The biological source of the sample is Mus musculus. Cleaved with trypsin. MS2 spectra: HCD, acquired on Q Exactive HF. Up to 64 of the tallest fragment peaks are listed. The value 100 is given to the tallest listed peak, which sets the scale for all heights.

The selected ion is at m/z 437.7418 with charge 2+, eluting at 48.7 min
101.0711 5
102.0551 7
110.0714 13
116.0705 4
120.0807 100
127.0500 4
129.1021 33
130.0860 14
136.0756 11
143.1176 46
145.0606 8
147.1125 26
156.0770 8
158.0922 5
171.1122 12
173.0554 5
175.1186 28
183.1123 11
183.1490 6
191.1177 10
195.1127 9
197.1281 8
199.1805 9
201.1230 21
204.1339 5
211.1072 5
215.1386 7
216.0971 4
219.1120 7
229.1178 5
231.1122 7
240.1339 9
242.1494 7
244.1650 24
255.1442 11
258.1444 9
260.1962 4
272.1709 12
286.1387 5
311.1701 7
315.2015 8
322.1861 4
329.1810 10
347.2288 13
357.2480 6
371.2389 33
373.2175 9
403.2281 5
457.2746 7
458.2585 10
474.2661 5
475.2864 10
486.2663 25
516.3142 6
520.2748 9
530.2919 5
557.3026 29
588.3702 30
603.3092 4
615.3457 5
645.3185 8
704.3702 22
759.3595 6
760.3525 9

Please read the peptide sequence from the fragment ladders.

Precursor neutral mass is 873.469 Da (m/z 437.7418, charge state 2+).

The y-ion series, read from the C-terminus, with a start of 19.018 (water plus a proton):
y1 175.1186: +156.1008 = R
y2 272.1709: +97.0523 = P
y3 371.2389: +99.0680 = V
y4 486.2663: +115.0274 = D
y5 557.3026: +71.0363 = A
y6 704.3702: +147.0676 = F
Spacing between the final y ion and MH+: 170.11 = a gap, perhaps A + V, or G + L/I

The b series is read from the N-terminus and starts from a proton (1.007):
b2 171.1122: +170.1049 = a gap, perhaps A + V, or G + L/I
b? 603.3092: +432.1970 = an open gap
Mass difference, last b ion to MH+ minus H2O: 253.16 = a gap, perhaps P + R

That gives <170.1049>FADVPR; these steps do not settle the rest.

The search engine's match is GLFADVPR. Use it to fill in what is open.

170.1049: GL, 170.106 by calculation
Whole peptide: calculated 873.471 Da, measured 873.469.

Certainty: confident
Matched peaks: 120.0807 = F immonium, 143.1176 = a2, 158.0922 = y1-NH3, 171.1122 = b2, 175.1186 = y1, 191.1177 = internal FA-CO, 197.1281 = internal VP, 219.1120 = internal FA, 255.1442 = y2-NH3, 272.1709 = y2, 286.1387 = internal ADV, 371.2389 = y3, 486.2663 = y4, 557.3026 = y5, 603.3092 = b6, 704.3702 = y6
Probable second peptide in the scan: LNDSQAPK/2 at m/z 436.73, with 147.1125 = y1, 244.1650 = y2, 315.2015 = y3, 530.2919 = y5, 645.3185 = y6, 759.3595 = y7